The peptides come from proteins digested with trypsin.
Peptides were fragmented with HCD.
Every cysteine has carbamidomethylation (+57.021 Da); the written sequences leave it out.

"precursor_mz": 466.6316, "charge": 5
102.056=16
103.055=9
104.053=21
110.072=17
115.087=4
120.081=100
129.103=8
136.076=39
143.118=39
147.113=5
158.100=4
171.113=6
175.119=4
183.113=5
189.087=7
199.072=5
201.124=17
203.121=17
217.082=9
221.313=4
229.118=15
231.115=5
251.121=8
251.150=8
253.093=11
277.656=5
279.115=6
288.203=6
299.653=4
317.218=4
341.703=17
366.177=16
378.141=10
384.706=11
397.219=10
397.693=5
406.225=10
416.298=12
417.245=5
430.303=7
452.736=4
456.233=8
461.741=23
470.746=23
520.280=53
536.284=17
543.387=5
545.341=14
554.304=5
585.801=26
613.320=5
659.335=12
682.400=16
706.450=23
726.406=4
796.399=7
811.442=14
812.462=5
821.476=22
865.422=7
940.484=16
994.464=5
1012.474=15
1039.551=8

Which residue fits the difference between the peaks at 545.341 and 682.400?
Peak-to-peak difference 137.059; matches histidine (H), residue mass 137.059.

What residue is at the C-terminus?
Residue: lysine (K).

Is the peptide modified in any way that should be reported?
Negative.

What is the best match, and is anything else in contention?
GIIHDPYSEFMVEEHELRK (99%)

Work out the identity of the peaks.
147.113 (y1) | 416.298 (y3) | 545.341 (y4) | 682.400 (y5) | 341.703 (y5²⁺) | 811.442 (y6) | 406.225 (y6²⁺) | 940.484 (y7) | 470.746 (y7²⁺) | 1039.551 (y8) | 520.280 (y8²⁺) | 585.801 (y9²⁺) | 659.335 (y10²⁺) | 171.113 (b2) | 536.284 (b5) | 796.399 (b7) | 1012.474 (b9) | 129.103 (y1-H2O) | 397.219 (y6-H2O²⁺) | 461.741 (y7-H2O²⁺) | 865.422 (b8-H2O) | 994.464 (b9-H2O) | 143.118 (a2) | 189.087 (internal-SE-CO) | 199.072 (internal-SE-H2O) | 201.124 (internal-VE-CO) | 203.121 (internal-MV-CO) | 217.082 (internal-SE) | 229.118 (internal-VE) | 231.115 (internal-MV) | 251.121 (internal-FM-CO) | 251.150 (internal-IH) | 253.093 (internal-HD) | 279.115 (internal-FM) | 366.177 (internal-IHD) | 102.056 (immonium E) | 104.053 (immonium M) | 110.072 (immonium H) | 120.081 (immonium F) | 136.076 (immonium Y)

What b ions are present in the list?
b2, b5, b7 and b9.

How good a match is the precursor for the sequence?
Expected m/z 466.6314; deviation +0.3 ppm.

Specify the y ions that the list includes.
y1, y3, y4, y5, y6, y7, y8, y9 and y10.

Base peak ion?
The identity of the m/z 120.081 peak is immonium F: the immonium ion of phenylalanine.